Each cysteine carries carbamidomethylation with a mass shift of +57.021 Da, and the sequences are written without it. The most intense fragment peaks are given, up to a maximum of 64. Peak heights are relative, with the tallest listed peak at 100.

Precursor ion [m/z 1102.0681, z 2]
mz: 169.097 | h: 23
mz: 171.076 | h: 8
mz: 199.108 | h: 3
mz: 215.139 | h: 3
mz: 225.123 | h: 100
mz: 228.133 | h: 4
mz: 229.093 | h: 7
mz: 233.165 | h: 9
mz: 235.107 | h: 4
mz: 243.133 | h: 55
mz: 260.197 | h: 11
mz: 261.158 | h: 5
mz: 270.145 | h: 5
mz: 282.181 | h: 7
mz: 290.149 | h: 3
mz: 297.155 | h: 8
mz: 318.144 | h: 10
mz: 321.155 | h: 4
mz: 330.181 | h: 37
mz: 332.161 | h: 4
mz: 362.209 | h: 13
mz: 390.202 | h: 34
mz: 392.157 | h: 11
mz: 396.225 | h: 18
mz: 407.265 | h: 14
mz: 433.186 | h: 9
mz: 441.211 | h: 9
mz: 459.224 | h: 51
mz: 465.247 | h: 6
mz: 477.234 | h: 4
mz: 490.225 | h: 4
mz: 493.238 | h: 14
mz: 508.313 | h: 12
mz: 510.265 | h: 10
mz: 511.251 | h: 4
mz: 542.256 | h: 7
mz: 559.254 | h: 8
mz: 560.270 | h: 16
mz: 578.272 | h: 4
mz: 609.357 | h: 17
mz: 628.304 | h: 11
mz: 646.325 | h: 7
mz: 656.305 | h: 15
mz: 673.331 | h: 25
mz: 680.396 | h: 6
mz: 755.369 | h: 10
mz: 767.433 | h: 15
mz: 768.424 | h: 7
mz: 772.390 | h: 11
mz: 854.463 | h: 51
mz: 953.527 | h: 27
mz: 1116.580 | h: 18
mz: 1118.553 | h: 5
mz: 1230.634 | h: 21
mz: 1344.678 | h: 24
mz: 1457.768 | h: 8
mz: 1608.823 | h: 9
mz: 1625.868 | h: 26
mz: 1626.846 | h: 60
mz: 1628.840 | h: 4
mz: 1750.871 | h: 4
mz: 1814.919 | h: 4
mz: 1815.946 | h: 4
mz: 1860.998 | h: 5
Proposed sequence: (ac)-SLFSTPALNNYVSSATTFIK [99%]
Mods: acetylation on the N-terminus
Chemical formula: C101H155N23O32
Precursor mass error: +0.4 ppm
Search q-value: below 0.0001
Precursor neutral mass: 2202.122 Da
Peak annotations: PA internal 169.10 | TP internal 199.11 | a(2) 215.14 | b(2)-H2O 225.12 | LN internal 228.13 | NN internal 229.09 | LF-CO internal 233.17 | FS internal 235.11 | b(2) 243.13 | y(2) 260.20 | LF internal 261.16 | TPA internal 270.15 | PAL internal 282.18 | a(3) 362.21 | b(3) 390.20 | NNY internal 392.16 | PALN internal 396.23 | y(3) 407.27 | b(4)-H2O 459.22 | b(4) 477.23 | y(4) 508.31 | PALNN internal 510.27 | b(5)-H2O 560.27 | b(5) 578.27 | y(5) 609.36 | PALNNY internal 673.33 | y(6) 680.40 | y(7) 767.43 | y(8) 854.46 | y(9) 953.53 | y(10) 1116.58 | y(11) 1230.63 | y(12) 1344.68 | y(13) 1457.77 | y(15)-NH3 1608.82 | y(15) 1625.87

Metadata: Sample from Schistosoma mansoni. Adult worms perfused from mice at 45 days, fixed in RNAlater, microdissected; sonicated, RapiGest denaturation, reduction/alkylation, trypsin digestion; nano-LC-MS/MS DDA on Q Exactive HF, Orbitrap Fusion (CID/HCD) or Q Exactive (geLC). Conditions of this sample: material: male posterior third (back end); time: adult, 45 days after mouse infection; sex: male. The peptides come from proteins digested with trypsin.